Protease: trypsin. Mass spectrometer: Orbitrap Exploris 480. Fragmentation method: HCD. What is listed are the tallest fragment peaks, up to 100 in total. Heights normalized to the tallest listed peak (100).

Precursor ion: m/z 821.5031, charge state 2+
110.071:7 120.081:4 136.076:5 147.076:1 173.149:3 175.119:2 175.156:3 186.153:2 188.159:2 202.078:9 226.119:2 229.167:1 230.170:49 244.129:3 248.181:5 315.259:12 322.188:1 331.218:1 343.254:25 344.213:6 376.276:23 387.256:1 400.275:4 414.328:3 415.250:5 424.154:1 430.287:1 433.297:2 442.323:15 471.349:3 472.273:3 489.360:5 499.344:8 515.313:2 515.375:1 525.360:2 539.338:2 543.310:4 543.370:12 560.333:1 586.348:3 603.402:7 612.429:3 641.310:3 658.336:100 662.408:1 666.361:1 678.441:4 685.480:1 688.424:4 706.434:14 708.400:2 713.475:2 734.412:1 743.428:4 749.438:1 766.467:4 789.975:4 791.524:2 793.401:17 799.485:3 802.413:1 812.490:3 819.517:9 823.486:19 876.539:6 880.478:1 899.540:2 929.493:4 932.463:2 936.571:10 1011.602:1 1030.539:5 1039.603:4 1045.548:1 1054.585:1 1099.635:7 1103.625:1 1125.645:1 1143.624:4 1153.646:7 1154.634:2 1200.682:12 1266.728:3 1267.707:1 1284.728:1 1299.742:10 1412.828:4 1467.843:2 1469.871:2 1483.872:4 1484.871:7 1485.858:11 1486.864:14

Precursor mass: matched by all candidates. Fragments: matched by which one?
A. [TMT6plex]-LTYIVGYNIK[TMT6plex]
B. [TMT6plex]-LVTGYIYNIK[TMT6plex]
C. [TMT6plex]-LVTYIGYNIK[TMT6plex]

C, [TMT6plex]-LVTYIGYNIK[TMT6plex].

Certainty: secure
Fragment ions: 136.076 [imm(Y)] | 230.170 [intact tag] | 315.259 [a1] | 343.254 [b1] | 376.276 [y1] | 414.328 [a2] | 442.323 [b2] | 471.349 [y2-H2O] | 489.360 [y2] | 515.375 [a3] | 525.360 [b3-H2O] | 543.370 [b3] | 603.402 [y3] | 678.441 [a4] | 688.424 [b4-H2O] | 706.434 [b4] | 749.438 [y4-NH3] | 766.467 [y4] | 791.524 [a5] | 812.490 [precursor-H2O²⁺] | 819.517 [b5] | 823.486 [y5] | 876.539 [b6] | 936.571 [y6] | 1011.602 [a7] | 1039.603 [b7] | 1099.635 [y7] | 1125.645 [a8] | 1153.646 [b8] | 1200.682 [y8] | 1266.728 [b9] | 1299.742 [y9]